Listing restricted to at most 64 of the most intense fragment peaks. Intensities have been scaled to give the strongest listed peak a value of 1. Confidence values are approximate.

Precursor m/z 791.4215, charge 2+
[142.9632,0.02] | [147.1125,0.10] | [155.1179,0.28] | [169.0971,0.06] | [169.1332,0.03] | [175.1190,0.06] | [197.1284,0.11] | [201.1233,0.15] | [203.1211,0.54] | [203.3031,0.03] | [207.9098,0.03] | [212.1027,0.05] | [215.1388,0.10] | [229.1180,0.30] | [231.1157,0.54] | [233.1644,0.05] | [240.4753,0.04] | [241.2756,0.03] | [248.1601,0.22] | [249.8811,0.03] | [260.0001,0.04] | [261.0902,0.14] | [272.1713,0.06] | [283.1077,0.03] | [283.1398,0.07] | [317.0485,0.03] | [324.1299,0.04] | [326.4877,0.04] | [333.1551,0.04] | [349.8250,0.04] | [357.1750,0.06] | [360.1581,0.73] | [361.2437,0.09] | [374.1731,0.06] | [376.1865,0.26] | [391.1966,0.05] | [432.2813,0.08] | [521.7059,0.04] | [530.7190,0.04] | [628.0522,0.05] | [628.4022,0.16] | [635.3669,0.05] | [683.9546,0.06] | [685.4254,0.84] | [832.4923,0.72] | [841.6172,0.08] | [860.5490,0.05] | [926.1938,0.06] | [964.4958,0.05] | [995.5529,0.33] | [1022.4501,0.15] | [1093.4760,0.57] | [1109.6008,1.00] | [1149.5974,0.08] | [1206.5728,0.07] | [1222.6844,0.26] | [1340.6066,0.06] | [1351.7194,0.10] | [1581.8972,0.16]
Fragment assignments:
147.1125	y1
248.1601	y2
361.2437	y3
432.2813	y4
628.4022	y6
685.4254	y7
832.4923	y8
995.5529	y9
1109.6008	y10
1222.6844	y11
1351.7194	y12
231.1157	b2
360.1581	b3
203.1211	a2
169.1332	int. PV-CO
197.1284	int. PV
215.1388	int. LT
261.0902	int. ME
357.1750	int. EIN
374.1731	int. MEI
391.1966	int. INY
Matches:
1. VMEINYFGPVALTK (near certain, 99%)
Modifications: none
Formula: C74H116N16O20S
Precursor error: +0.8 ppm
Matched intensity: 65%
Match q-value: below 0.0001
Protein's organism: Mus musculus
Observed mass: 1580.828 Da
Order not fixed by the main ion series: V1-M2, P9-V10

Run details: Organism: Mus musculus. The sample: material: RNA pull-down eluate from differentiated neuronal cell lysate; extract: desthiobiotinylated RNA affinity purification. Proteolysis: trypsin. Source instrument: Q Exactive HF. Charge deconvolution was applied to those fragments whose charge was readable.